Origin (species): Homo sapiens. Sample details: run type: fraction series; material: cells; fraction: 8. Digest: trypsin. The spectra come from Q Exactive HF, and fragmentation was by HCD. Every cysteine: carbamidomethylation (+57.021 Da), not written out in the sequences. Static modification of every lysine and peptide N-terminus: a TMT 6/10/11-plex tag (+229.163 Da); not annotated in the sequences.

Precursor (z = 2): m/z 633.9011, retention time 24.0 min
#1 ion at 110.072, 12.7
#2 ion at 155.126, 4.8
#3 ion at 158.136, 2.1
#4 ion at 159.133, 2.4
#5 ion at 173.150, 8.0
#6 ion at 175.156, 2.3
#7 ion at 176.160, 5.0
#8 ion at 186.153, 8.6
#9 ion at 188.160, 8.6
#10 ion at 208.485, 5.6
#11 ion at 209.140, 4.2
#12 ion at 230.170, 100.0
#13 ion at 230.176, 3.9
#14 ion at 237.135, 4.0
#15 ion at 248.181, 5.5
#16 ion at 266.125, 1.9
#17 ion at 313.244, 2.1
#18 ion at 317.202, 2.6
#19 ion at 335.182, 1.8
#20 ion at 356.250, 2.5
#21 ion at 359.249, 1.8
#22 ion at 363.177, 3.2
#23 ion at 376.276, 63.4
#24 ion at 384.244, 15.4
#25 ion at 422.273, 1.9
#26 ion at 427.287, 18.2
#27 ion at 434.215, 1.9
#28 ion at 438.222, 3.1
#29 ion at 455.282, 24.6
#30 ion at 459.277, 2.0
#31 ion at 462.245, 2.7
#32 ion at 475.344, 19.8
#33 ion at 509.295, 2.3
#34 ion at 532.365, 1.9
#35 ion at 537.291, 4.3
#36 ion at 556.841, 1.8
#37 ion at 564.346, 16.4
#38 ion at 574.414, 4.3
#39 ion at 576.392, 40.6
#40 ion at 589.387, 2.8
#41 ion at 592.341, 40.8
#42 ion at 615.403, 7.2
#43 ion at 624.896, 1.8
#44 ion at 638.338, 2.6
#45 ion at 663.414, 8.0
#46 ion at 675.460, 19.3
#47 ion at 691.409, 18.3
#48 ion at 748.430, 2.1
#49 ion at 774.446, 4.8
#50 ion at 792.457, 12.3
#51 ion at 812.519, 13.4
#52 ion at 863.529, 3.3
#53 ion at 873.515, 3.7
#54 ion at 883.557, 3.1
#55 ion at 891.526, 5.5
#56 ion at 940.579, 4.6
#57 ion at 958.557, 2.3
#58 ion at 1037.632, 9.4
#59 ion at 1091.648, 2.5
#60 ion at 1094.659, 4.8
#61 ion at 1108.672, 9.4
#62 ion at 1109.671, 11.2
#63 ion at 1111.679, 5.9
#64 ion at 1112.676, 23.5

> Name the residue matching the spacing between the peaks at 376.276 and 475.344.
The distance between the peaks is 99.068, which fits the residue mass of valine (V), 99.068.

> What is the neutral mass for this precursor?
Multiplying (m/z − 1.00728) by 2 gives a neutral mass of 1265.788 Da.

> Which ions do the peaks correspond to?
[(110.072, "Imm-H"), (209.140, "int HV-CO"), (230.170, "whole tag"), (237.135, "int HV"), (266.125, "int GAH"), (356.250, "a2"), (359.249, "y1-NH3"), (376.276, "y1"), (384.244, "b2"), (427.287, "a3"), (455.282, "b3"), (475.344, "y2"), (564.346, "a4"), (576.392, "y3"), (592.341, "b4"), (624.896, "prec-H2O 2+"), (663.414, "a5"), (675.460, "y4"), (691.409, "b5"), (774.446, "b6-H2O"), (792.457, "b6"), (812.519, "y5"), (863.529, "a7"), (873.515, "b7-H2O"), (883.557, "y6"), (891.526, "b7"), (940.579, "y7")]

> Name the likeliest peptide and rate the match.
PGAHVTVK
Reliability: very strong, 99%